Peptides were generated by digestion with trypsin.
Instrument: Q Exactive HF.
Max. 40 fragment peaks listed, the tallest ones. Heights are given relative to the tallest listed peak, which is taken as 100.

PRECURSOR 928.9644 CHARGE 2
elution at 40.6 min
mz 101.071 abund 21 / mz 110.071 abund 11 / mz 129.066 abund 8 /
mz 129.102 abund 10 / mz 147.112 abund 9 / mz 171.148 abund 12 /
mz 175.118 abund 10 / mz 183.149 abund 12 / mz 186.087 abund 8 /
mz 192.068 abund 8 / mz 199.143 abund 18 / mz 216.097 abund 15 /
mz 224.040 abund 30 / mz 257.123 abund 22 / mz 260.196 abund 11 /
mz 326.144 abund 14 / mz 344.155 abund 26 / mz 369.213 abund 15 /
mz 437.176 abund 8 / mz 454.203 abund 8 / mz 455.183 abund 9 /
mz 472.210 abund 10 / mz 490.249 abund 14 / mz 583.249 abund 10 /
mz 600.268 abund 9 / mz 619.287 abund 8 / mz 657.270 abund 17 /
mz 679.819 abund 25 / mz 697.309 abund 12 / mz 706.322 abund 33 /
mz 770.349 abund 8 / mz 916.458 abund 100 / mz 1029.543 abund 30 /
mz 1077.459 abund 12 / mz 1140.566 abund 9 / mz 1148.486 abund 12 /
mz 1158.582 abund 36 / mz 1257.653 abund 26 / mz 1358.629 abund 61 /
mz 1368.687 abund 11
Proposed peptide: AGQSQQVELPISEDDLK (99%)
Formula: C78H129N21O31; Calculated monoisotopic mass: 1855.9163 Da; Bonds covered: 13 of 16; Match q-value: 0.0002; Neutral mass: 1855.914 Da; Residues whose order the peaks leave open: A1-G2, P10-I11
Peak assignments: 147.11 y1 +K, 260.20 y2 +L, 490.25 y4 +DD, 619.29 y5 +E, 706.32 y6 +S, 916.46 y8 +PI, 1029.54 y9 +L, 1158.58 y10 +E, 1257.65 y11 +V, 129.07 b2 +AG, 257.12 b3 +Q, 344.16 b4 +S, 472.21 b5 +Q, 600.27 b6 +Q, 129.10 y1-H2O, 1140.57 y10-H2O, 1368.69 y12-NH3, 326.14 b4-H2O, 454.20 b5-H2O, 455.18 b5-NH3, 583.25 b6-NH3, 101.07 a2, 186.09 int GQ, 216.10 int QS, 657.27 int PISEDD